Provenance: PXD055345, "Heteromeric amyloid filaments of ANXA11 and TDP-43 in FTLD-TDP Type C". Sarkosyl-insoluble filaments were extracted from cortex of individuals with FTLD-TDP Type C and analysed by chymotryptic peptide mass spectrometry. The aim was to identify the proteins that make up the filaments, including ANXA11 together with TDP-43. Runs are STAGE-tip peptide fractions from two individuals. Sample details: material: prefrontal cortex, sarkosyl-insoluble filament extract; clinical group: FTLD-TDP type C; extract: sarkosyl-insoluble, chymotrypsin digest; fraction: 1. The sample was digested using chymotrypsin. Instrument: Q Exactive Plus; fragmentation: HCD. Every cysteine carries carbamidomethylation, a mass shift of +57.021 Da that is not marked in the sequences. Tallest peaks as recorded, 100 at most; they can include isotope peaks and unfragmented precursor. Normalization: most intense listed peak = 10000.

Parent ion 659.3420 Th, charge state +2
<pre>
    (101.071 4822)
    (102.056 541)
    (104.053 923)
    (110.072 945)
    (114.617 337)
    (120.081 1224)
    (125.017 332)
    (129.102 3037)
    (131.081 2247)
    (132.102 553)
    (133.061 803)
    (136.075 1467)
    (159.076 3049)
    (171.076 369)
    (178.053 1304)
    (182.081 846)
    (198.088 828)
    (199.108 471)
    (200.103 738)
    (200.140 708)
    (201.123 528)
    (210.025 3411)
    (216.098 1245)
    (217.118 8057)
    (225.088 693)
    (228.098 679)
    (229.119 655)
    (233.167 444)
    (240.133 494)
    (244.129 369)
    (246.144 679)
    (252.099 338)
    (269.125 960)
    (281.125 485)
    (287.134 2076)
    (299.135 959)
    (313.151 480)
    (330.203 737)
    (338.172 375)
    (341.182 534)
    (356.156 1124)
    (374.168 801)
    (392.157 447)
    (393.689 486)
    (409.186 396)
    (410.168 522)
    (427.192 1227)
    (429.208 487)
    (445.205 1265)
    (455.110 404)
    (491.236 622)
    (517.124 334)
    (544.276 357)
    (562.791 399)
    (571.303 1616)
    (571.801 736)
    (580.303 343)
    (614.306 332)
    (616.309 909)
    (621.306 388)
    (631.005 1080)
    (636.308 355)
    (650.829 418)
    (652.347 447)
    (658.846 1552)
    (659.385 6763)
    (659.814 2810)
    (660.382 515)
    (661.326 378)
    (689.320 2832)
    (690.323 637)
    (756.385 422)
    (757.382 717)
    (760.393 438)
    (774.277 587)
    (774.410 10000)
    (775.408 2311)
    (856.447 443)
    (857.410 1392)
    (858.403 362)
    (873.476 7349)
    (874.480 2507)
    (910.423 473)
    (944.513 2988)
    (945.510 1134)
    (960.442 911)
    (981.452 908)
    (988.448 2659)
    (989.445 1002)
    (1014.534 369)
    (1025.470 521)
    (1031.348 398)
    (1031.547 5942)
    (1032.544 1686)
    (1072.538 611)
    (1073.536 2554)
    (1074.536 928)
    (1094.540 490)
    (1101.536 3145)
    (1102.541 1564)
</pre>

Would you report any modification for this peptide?
No, there is none to report.

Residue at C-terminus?
Leucine or isoleucine, symbol L/I.

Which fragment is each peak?
101.07 = imm Q, 131.08 = a2, 132.10 = y1, 159.08 = b2, 229.12 = y2-NH3, 246.14 = y2, 269.13 = b3-H2O, 287.13 = b3, 356.16 = b4-H2O, 374.17 = b4, 427.19 = b5-H2O, 445.21 = b5, 544.28 = b6, 571.30 = y11-H2O++, 571.80 = y11-H2O++ M+1, 580.30 = y11++, 650.83 = parent-NH3++, 757.38 = y7-NH3, 774.41 = y7, 775.41 = y7 M+1, 856.45 = y8-NH3, 873.48 = y8, 874.48 = y8 M+1, 944.51 = y9, 945.51 = y9 M+1, 1031.55 = y10, 1032.54 = y10 M+1, 1072.54 = b11

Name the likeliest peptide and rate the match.
SAQSAVDGRTVNL (very strong, 99%)

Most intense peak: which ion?
m/z 774.410: y7, the last 7 residues (DGRTVNL), charge 1+.

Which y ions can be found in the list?
y1, y2, y7, y8, y9, y10 and y11.

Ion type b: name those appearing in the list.
b2, b3, b4, b5, b6 and b11.

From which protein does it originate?
Rho-related GTP-binding protein RhoG (RHOG, P84095), residues 41 to 53.